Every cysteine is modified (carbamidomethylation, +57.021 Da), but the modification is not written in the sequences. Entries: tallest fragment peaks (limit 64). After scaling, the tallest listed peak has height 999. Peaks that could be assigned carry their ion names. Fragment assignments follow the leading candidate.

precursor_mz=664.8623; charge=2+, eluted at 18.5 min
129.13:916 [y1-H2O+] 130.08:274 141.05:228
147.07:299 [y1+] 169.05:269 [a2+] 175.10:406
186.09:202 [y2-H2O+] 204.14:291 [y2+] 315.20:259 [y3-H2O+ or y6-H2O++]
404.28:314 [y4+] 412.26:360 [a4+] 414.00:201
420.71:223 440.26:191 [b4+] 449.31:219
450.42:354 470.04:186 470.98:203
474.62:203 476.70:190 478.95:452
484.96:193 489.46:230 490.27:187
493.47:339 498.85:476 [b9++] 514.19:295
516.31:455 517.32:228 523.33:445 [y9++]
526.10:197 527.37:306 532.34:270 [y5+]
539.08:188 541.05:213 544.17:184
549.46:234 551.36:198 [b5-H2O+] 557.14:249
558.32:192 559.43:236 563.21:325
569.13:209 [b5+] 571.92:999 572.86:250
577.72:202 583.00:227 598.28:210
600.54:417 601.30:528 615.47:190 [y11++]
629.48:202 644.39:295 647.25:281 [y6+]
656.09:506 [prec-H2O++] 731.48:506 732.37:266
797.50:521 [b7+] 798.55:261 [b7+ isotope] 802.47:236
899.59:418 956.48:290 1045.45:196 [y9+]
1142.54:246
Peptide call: VPSREIDKAEGK
Confidence: confident
Molecular formula: C56H97N17O20
Calculated mass: 1327.7096 Da
Precursor mass error: +0.4 ppm
Matched intensity: 34%
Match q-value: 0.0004
Organism: Mus musculus
Precursor neutral mass: 1327.710 Da
Stretches of unproven order: P2-S3

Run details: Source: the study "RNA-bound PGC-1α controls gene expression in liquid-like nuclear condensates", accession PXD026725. Sample source (organism): Mus musculus. enzyme=trypsin. Fragment masses are of low resolution, good to about 0.5 m/z.